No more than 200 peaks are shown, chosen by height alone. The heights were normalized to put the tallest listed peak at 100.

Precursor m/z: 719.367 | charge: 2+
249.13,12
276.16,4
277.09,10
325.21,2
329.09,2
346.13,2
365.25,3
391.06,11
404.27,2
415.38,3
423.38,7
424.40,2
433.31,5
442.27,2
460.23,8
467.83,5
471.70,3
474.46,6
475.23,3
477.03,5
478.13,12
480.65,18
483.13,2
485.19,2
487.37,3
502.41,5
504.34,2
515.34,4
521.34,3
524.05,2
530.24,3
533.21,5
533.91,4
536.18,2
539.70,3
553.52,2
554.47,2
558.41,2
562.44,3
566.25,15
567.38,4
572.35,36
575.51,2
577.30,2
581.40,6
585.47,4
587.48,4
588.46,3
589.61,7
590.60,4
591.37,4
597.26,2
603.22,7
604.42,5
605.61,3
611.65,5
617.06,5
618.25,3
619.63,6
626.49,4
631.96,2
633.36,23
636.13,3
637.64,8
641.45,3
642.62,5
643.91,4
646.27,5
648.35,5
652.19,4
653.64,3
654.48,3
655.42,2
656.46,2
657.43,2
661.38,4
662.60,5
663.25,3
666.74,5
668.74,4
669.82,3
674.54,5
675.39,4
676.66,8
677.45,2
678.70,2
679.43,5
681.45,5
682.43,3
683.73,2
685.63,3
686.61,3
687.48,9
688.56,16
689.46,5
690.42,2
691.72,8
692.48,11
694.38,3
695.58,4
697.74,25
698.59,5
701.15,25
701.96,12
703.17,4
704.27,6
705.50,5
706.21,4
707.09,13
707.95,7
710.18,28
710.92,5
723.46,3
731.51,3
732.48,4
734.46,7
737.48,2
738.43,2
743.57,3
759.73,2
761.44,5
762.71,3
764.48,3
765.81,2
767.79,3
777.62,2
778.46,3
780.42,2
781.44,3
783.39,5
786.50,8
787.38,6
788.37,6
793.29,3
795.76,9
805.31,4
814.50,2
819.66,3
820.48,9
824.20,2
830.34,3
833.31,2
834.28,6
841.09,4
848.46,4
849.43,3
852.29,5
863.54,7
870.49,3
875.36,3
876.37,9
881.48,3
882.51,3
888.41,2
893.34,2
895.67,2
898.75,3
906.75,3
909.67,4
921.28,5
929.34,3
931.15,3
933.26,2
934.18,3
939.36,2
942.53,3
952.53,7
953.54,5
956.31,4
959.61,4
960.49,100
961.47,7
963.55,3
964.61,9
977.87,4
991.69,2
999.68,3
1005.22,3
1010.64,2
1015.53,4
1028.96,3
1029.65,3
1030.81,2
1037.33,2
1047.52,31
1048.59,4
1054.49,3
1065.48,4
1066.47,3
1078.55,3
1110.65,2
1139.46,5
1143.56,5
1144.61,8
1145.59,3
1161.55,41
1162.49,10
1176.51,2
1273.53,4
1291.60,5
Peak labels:
276.16 → y2 +EK
536.18 → y4 +LF
633.36 → y5 +P
960.49 → y8 +PET
480.65 → y8²⁺
1047.52 → y9 +S
1161.55 → y10 +N
277.09 → b2 +YL
391.06 → b3 +N
478.13 → b4 +S
704.27 → b6 +PE
805.31 → b7 +T
1015.53 → b9 +PL
1291.60 → b11 +FE
1143.56 → y10-H2O
572.35 → y10-H2O²⁺
460.23 → b4-H2O
1273.53 → b11-H2O
249.13 → a2
1144.61 → b10-H2O or y10-NH3
710.18 → prec-H2O²⁺
961.47 → y8 13C
1048.59 → y9 13C
First choice: YLNSPETPLFEK
Match probability: 99%
Molecular formula: C67H100N14O21 | Monoisotopic mass: 1436.7187 Da | Intensity explained: 33% | Cleavages seen: 9 of 11 | Measured neutral mass: 1436.719 Da | Residues the ladder does not order: Y1-L2, P5-E6

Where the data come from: Sample details: organism: groundwater microbial community; material: filtered groundwater biomass; setting: high-CO2 cold-water geyser groundwater; extract: SDS protein extract, in-gel tryptic digest. Proteins were subjected to digestion with trypsin. Mass spectrometer LTQ Orbitrap Elite, fragmentation CID. MS2 resolution: low (0.5 m/z tolerance).